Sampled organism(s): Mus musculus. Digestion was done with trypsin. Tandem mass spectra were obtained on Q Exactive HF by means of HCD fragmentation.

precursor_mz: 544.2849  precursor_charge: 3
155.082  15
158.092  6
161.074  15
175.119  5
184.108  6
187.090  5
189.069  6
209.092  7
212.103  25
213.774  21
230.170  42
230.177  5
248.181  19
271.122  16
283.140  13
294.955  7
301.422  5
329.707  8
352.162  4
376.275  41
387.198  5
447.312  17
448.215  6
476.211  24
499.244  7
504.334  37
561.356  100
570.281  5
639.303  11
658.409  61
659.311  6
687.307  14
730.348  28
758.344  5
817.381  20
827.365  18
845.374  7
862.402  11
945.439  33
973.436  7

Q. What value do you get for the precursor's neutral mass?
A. Result 1629.833 Da; calc: (m/z − 1.00728) × 3.

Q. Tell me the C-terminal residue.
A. Lysine, K.

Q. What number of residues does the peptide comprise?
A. Number of residues: 14.

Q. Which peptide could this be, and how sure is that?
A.
* GMMRPNASQPGGAK[TMT6plex]: secure

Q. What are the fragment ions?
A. {"y1": 376.28, "y2": 447.31, "y3": 504.33, "y4": 561.36, "y5": 658.41, "y5++": 329.71, "b2": 189.07, "b4": 476.21, "b6": 687.31, "b7": 758.34, "b8": 845.37, "b9": 973.44, "b8-H2O": 827.37, "a2": 161.07, "a4": 448.22, "a6": 659.31, "a7": 730.35, "a8": 817.38, "a9": 945.44, "int. PG": 155.08, "int. PN-CO": 184.11, "int. PN": 212.10, "int. PNA": 283.14, "int. MRPN": 499.24, "intact tag": 230.17}

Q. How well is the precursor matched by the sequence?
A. Error +2.8 ppm vs. calculated m/z 544.2833.

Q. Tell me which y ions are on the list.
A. y1, y2, y3, y4 and y5.